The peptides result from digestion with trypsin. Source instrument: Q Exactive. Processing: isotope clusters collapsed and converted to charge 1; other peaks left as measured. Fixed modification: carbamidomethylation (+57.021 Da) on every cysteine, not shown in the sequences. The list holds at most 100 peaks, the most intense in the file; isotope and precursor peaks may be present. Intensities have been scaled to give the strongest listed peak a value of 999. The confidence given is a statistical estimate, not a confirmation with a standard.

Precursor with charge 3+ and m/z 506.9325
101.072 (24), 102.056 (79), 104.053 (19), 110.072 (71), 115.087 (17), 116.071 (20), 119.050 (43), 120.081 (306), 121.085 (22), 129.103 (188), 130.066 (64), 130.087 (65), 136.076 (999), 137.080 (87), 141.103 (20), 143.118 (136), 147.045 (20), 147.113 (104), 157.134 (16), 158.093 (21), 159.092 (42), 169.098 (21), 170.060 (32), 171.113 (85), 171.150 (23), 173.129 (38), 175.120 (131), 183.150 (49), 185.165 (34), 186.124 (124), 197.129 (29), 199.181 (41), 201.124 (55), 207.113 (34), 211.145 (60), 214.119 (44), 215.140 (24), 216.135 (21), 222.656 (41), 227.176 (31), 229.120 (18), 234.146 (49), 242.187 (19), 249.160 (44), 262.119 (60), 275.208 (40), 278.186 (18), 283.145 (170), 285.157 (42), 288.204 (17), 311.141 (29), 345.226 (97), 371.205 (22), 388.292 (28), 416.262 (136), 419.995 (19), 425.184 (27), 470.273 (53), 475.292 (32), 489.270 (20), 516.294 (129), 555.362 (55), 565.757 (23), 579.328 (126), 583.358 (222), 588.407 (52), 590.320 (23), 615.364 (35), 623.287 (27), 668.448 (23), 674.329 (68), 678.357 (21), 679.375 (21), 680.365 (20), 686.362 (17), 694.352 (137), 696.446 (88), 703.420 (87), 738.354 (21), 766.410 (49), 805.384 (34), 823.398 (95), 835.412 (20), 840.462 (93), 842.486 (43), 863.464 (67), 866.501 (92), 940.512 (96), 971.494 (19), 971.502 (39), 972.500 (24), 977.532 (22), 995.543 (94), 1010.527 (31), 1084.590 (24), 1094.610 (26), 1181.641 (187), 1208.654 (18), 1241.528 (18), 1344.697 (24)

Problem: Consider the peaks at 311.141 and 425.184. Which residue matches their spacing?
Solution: The match is asparagine (N): gap 114.043, residue mass 114.043.

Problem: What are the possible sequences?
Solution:
#1 YFNVEYDSLLKK - 99%

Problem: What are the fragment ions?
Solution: 147.113: y1, 275.208: y2, 388.292: y3, 588.407: y5, 866.501: y7, 995.543: y8, 1094.610: y9, 1208.654: y10, 311.141: b2, 425.184: b3, 129.103: y1-H2O, 130.087: y1-NH3, 977.532: y8-H2O, 489.270: y8-H2O 2+, 283.145: a2, 102.056: E immonium, 120.081: F immonium, 136.076: Y immonium, 121.085: F immonium 13C, 137.080: Y immonium 13C

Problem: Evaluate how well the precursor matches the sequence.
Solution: The calculated value is m/z 506.9328, and the resulting error is -0.6 ppm.

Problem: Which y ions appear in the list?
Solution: y1, y2, y3, y5, y7, y8, y9 and y10.